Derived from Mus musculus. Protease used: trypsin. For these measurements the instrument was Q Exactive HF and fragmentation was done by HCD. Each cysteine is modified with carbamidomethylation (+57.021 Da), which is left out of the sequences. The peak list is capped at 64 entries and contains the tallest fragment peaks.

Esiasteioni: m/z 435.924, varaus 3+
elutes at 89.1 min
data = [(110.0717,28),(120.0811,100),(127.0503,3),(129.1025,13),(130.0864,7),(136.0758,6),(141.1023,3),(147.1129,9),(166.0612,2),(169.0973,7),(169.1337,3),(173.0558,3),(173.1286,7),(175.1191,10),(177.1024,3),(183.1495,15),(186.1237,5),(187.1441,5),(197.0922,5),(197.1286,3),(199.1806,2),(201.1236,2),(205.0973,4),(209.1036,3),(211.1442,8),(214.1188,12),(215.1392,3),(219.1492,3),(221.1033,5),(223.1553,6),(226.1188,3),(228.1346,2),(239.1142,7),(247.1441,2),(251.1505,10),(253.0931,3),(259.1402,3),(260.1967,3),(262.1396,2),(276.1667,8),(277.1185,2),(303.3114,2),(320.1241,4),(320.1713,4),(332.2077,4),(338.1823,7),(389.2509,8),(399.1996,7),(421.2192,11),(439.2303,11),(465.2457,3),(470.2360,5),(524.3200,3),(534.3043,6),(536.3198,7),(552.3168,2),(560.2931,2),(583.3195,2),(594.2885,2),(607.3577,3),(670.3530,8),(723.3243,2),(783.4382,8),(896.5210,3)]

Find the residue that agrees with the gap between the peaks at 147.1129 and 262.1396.
Measured gap 115.0267 versus residue mass 115.0269: a match to aspartate (D).

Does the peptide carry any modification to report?
Negative.

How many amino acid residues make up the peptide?
Its length is 12 residues.

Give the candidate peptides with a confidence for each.
1) VNVPLISLAHDK, 99%

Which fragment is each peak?
110.0717 is H immonium, 129.1025 is y1-H2O, 130.0864 is y1-NH3, 147.1129 is y1, 186.1237 is a2, 197.0922 is b2-NH3, 214.1188 is b2, 262.1396 is y2, 399.1996 is y3, 470.2360 is y4, 583.3195 is y5, 670.3530 is y6, 783.4382 is y7, 896.5210 is y8